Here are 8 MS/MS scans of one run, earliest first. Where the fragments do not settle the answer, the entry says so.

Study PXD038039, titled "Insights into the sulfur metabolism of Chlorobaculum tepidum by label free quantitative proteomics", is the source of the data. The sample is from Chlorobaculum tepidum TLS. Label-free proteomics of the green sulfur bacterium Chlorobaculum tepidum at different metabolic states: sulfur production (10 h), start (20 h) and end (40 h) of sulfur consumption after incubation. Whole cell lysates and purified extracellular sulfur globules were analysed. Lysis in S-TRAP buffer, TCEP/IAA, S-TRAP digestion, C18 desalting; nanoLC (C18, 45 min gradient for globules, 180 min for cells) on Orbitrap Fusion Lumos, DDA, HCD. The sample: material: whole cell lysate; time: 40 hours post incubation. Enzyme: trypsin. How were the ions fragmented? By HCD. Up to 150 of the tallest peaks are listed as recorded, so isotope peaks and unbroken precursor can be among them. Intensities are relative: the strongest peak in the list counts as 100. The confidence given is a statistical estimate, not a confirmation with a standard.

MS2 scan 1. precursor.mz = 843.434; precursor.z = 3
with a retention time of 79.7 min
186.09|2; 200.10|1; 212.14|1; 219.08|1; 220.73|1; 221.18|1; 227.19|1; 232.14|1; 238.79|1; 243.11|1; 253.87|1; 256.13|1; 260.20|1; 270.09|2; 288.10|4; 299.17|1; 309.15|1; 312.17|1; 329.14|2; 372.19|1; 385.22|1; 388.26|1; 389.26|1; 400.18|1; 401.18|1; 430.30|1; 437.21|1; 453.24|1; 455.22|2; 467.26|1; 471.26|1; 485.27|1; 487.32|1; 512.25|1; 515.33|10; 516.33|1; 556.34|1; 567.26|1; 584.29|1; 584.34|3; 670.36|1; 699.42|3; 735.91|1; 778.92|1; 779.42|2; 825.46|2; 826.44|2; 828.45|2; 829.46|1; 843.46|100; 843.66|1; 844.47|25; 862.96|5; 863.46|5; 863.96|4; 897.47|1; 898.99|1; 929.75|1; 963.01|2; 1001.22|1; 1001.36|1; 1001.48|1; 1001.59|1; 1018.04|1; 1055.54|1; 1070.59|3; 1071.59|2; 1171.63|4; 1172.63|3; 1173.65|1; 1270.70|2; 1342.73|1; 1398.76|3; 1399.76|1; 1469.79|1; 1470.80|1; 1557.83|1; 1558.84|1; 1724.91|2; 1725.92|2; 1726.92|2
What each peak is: [(260.20, "y2 +LK"), (828.45, "y7"), (1070.59, "y10 +GGK"), (1171.63, "y11 +T"), (1270.70, "y12 +V"), (1398.76, "y14 +GA"), (1469.79, "y15 +A"), (778.92, "y16^2+ +S"), (1724.91, "y18 +PA"), (862.96, "y18^2+"), (219.08, "b2 +MS"), (288.10, "b3-18"), (401.18, "b4-18"), (200.10, "internal GAA"), (243.11, "internal GQG"), (256.13, "internal PAS"), (299.17, "internal LGQ"), (455.22, "internal PASAGA"), (779.42, "y16^2+ isotope"), (829.46, "y7 isotope"), (863.46, "y18^2+ isotope"), (863.96, "y18^2+ 2nd isotope"), (1071.59, "y10 isotope"), (1172.63, "y11 isotope"), (1173.65, "y11 2nd isotope"), (1399.76, "y14 isotope"), (1470.80, "y15 isotope"), (1725.92, "y18 isotope"), (1726.92, "y18 2nd isotope")]
Leading candidate: MSSLGQGAAPASAGAVTGGKPREEGLK isolated at M+1 (possible, 55%); else MSSLGQ(deam)GAAPASAGAVTGGKPREEGLK (unlikely, 30%)

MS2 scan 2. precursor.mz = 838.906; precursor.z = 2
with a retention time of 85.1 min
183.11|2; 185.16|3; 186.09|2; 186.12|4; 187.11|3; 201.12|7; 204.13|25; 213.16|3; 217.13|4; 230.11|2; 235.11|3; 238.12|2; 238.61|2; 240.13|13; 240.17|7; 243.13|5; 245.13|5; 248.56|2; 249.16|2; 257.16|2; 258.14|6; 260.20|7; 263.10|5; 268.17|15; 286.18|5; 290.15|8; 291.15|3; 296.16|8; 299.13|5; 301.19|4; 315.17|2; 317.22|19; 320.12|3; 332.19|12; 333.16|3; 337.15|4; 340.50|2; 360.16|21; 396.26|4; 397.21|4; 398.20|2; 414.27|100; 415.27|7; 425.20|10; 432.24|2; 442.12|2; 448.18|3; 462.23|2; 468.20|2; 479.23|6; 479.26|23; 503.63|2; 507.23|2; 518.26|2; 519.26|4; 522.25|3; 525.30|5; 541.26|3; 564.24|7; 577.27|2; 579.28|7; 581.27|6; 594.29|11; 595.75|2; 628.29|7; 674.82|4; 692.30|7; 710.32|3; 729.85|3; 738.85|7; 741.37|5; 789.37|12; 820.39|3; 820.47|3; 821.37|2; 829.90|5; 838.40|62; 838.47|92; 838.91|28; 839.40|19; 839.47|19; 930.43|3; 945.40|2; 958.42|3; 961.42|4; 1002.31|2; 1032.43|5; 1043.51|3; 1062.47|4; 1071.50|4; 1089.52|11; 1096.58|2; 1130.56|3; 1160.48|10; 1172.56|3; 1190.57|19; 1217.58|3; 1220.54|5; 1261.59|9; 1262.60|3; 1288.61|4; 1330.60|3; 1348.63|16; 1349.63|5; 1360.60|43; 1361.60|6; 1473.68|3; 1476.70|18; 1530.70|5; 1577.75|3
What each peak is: [(204.13, "y2 +GK"), (317.22, "y3 +L"), (541.26, "y5 +SD(na)"), (628.29, "y6 +S"), (741.37, "y7 +I"), (1089.52, "y10 +GQY"), (1190.57, "y11 +T"), (1348.63, "y13 +SA"), (674.82, "y13^2+"), (1476.70, "y15 +GA"), (738.85, "y15^2+"), (1577.75, "y16 +T"), (789.37, "y16^2+"), (201.12, "b2 +VT"), (258.14, "b3 +G"), (1360.60, "b14"), (1473.68, "b15 +L"), (1530.70, "b16 +G"), (186.12, "y2-18"), (187.11, "y2-17"), (1071.50, "y10-18"), (1172.56, "y11-18"), (729.85, "y15-18^2+"), (183.11, "b2-18"), (240.13, "b3-18"), (398.20, "b5-18"), (829.90, "prec-18^2+"), (838.91, "prec^2+"), (230.11, "internal TGA"), (462.23, "internal GQYI"), (839.40, "prec^2+ isotope"), (1349.63, "y13 isotope"), (1361.60, "b14 isotope")]
Leading candidate: VTGASATGQYISSDLGK + a sodium ion in place of a proton (+21.982 Da) (site open) (probable, 90%)

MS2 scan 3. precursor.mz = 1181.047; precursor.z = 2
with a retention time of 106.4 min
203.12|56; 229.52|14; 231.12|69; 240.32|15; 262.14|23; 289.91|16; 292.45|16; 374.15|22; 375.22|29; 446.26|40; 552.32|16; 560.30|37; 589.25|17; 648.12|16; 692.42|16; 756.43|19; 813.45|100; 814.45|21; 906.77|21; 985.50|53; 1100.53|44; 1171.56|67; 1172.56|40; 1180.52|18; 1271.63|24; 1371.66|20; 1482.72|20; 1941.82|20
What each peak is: [(262.14, "y2 +DK"), (375.22, "y3 +L"), (446.26, "y4 +A"), (560.30, "y5 +N"), (756.43, "y7 +PV"), (813.45, "y8 +G"), (985.50, "y10 +GD"), (1100.53, "y11 +D"), (1171.56, "y12 +A"), (231.12, "b2 +VM"), (1482.72, "y15-17"), (203.12, "a2"), (814.45, "y8 isotope"), (1172.56, "y12 isotope")]
Leading candidate: VMVGDETEQTVADGDGPVNALDK isolated at M+1 (probable, 95%)

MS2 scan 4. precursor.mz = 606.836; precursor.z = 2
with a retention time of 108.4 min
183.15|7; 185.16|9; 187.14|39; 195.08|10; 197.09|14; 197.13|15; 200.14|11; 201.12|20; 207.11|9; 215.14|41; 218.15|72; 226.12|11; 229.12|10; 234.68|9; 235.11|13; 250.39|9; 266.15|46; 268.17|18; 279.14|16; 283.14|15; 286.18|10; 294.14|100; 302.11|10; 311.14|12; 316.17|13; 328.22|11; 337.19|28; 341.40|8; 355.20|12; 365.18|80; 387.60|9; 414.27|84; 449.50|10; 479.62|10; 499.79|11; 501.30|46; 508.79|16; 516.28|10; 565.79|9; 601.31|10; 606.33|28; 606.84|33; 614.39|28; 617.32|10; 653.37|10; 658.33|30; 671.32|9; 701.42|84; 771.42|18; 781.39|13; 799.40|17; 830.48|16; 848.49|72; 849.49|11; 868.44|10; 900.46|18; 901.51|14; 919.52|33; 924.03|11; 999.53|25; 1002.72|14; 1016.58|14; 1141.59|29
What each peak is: [(218.15, "y2 +AK"), (414.27, "y4 +PV"), (501.30, "y5 +S"), (614.39, "y6 +L"), (701.42, "y7 +S"), (848.49, "y8 +F"), (919.52, "y9 +A"), (1016.58, "y10 +P"), (508.79, "y10^2+"), (197.09, "b2 +VN(-nh3)"), (294.14, "b3 +P"), (365.18, "b4 +A"), (799.40, "b8"), (200.14, "y2-18"), (201.12, "y2-17"), (830.48, "y8-18"), (901.51, "y9-18"), (499.79, "y10-18^2+"), (781.39, "b8-18"), (266.15, "a3"), (337.19, "a4"), (606.84, "prec^2+"), (195.08, "internal N(-nh3)P"), (197.13, "internal PV"), (207.11, "internal FS-28"), (235.11, "internal FS"), (268.17, "internal PVA"), (316.17, "internal PAF"), (355.20, "internal SPVA"), (516.28, "internal PAFSL"), (849.49, "y8 isotope")]
Leading candidate: VN(-nh3)PAFSLSPVAK (likely, 75%)

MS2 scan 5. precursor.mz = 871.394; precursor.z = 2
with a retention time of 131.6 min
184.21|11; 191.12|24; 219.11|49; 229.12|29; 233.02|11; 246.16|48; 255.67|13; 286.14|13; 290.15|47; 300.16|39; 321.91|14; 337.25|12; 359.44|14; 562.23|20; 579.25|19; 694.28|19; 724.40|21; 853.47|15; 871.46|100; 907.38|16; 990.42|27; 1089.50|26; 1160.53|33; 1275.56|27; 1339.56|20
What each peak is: [(246.16, "y2 +AR"), (579.25, "y4 +W(diox)D"), (694.28, "y5 +D"), (907.38, "y7 +NV"), (1339.56, "y11"), (219.11, "b2 +FA"), (290.15, "b3 +A"), (562.23, "y4-17"), (990.42, "y8-64"), (1089.50, "y9-64"), (1160.53, "y10-64"), (1275.56, "y11-64"), (191.12, "a2"), (229.12, "internal LD"), (286.14, "internal DAV"), (300.16, "internal ALD")]
Leading candidate: FAALDAVM(ox)NVDW(diox)DAR (probable, 90%)

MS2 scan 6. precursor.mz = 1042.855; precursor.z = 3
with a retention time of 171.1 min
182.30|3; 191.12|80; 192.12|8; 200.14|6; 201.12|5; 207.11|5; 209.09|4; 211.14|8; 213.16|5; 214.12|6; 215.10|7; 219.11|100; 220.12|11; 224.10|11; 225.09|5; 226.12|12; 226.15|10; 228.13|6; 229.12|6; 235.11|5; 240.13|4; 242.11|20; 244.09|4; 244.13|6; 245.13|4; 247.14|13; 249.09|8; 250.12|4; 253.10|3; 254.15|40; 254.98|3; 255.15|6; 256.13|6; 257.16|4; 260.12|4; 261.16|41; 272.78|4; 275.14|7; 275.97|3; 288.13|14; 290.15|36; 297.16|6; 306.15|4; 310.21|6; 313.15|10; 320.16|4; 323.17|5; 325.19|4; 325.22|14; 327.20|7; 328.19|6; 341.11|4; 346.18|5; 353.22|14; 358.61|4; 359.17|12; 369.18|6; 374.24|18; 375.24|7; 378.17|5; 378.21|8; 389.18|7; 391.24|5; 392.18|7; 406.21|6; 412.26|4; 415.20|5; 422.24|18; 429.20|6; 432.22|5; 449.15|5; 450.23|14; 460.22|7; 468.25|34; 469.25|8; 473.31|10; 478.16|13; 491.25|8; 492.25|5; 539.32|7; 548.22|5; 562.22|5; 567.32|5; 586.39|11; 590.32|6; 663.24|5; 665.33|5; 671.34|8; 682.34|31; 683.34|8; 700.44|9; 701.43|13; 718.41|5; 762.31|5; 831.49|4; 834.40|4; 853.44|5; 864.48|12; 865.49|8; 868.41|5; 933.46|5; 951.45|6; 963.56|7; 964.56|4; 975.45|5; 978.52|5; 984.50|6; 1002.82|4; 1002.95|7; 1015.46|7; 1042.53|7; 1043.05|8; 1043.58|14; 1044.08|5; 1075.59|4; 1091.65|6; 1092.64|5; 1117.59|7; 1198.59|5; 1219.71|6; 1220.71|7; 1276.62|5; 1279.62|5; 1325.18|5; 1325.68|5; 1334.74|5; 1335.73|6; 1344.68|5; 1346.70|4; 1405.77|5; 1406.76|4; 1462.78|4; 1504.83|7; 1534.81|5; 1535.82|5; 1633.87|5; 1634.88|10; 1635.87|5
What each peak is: [(261.16, "y2 +NK"), (374.24, "y3 +I"), (473.31, "y4 +V"), (586.39, "y5 +L"), (701.43, "y6 +D"), (864.48, "y7 +Y"), (963.56, "y8 +V"), (1091.65, "y9 +K"), (1219.71, "y10 +Q"), (1334.74, "y11 +D"), (1405.77, "y12 +A"), (1534.81, "y13 +E"), (1633.87, "y14 +V"), (219.11, "b2 +AF"), (290.15, "b3 +A"), (244.13, "y2-17"), (359.17, "b4-18"), (460.22, "b5-18"), (191.12, "a2"), (1042.53, "prec^3+"), (242.11, "internal AST-18"), (254.15, "internal PGV"), (256.13, "internal TPG"), (260.12, "internal AST"), (288.13, "internal FAS-18"), (306.15, "internal FAS"), (327.20, "internal VIN"), (328.19, "internal DLV"), (353.22, "internal PGVV"), (378.17, "internal VYD"), (391.24, "internal KVY"), (392.18, "internal YDL"), (429.20, "internal VDVD"), (449.15, "internal DWM(ox)"), (468.25, "internal PGVVD"), (491.25, "internal VYDL"), (548.22, "internal VDWM(ox)"), (567.32, "internal PGVVDV"), (192.12, "a2 isotope"), (220.12, "b2 isotope"), (255.15, "internal PGV isotope"), (375.24, "y3 isotope"), (469.25, "internal PGVVD isotope"), (492.25, "internal VYDL isotope"), (865.49, "y7 isotope"), (964.56, "y8 isotope"), (1220.71, "y10 isotope"), (1335.73, "y11 isotope"), (1406.76, "y12 isotope"), (1535.82, "y13 isotope"), (1634.88, "y14 isotope")]
Leading candidate: AFASTPGVVDVDWM(ox)VEADQKVYDLVINK isolated at M+1 (likely, 70%); else AFASTPGVVDVDW(ox)MVEADQKVYDLVINK isolated at M+1 (unlikely, 15%); else AFASTP(ox)GVVDVDWMVEADQKVYDLVINK isolated at M+1 (unlikely, 10%)

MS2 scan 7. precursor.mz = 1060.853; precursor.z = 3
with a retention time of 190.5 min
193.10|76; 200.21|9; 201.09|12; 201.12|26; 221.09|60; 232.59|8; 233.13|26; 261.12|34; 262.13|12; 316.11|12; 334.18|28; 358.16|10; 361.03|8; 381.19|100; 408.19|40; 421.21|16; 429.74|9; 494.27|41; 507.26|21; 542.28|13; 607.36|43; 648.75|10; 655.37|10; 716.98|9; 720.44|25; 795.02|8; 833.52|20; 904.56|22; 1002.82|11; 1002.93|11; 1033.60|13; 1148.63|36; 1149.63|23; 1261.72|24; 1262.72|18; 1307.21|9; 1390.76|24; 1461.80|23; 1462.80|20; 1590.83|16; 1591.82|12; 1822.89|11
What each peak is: [(381.19, "y3 +HD(-h2o)K"), (494.27, "y4 +I"), (607.36, "y5 +L"), (720.44, "y6 +I"), (833.52, "y7 +L"), (904.56, "y8 +A"), (1033.60, "y9 +E"), (1148.63, "y10 +D"), (1261.72, "y11 +L"), (1390.76, "y12 +E"), (1461.80, "y13 +A"), (1590.83, "y14 +E"), (221.09, "b2 +GY"), (334.18, "b3 +L"), (421.21, "b4 +S"), (193.10, "a2"), (201.09, "internal EA"), (201.12, "internal LS"), (233.13, "internal PY-28"), (261.12, "internal PY"), (316.11, "internal DEA"), (358.16, "internal ELD"), (408.19, "internal PYF"), (507.26, "internal PYFV"), (262.13, "internal PY isotope"), (1149.63, "y10 isotope"), (1262.72, "y11 isotope"), (1462.80, "y13 isotope"), (1591.82, "y14 isotope")]
Leading candidate: GYLSPYFVTNSETMEAELDEALILIHD(-h2o)K (probable, 85%)

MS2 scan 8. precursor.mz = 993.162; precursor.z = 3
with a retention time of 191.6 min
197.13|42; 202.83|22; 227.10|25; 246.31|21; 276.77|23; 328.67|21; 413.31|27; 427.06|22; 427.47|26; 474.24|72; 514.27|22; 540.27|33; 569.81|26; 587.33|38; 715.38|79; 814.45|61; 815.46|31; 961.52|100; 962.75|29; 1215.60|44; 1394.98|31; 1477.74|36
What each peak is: [(474.24, "y4"), (587.33, "y5 +I"), (715.38, "y6 +Q"), (814.45, "y7 +V"), (961.52, "y8 +F"), (197.13, "internal PV"), (540.27, "internal PVDID"), (815.46, "y7 isotope")]
Leading candidate: LMFAN(deam)PVDIDVWVTGDELFVQIGNQR (possible, 45%); else LMFANPVDIDVWVTGDELFVQIGNQR isolated at M+1 (unlikely, 15%)